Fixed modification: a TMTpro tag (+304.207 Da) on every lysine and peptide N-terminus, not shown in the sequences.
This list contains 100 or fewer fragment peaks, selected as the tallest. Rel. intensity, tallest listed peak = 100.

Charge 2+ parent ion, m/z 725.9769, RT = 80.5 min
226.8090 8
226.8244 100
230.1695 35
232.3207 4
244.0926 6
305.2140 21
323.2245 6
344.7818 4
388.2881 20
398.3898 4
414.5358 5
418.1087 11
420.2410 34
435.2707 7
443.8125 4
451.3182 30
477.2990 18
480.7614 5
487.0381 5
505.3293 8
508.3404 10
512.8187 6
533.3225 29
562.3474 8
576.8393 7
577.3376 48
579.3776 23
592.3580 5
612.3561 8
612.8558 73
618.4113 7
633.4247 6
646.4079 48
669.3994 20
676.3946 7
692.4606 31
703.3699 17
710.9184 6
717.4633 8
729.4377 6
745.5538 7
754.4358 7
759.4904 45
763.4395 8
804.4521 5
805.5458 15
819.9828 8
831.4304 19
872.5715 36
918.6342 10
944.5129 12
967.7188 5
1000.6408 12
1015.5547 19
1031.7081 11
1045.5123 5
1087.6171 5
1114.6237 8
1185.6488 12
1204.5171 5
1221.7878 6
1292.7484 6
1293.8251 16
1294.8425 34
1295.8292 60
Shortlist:
* DIILIQK | 0.65
* DLLLLQK | 0.35
These differ only by I and L, which have the same mass.
Observed mass: 1449.939 Da
Assignments under the best match: intact tag = 305.2140, b1+ = 420.2410, y1+ = 451.3182, a2+ = 505.3293, b2+ = 533.3225, y2-NH3+ = 562.3474, y2+ = 579.3776, a3+ = 618.4113, b3+ = 646.4079, y3+ = 692.4606, p-NH3++ = 717.4633, b4+ = 759.4904, y4+ = 805.5458, b5+ = 872.5715, y5+ = 918.6342, b6+ = 1000.6408, y6+ = 1031.7081

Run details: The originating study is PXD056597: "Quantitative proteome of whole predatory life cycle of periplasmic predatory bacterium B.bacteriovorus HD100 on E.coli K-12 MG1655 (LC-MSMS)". This one is from Bdellovibrio bacteriovorus HD100. The proteins had been digested by trypsin. MS used: Orbitrap Fusion Lumos.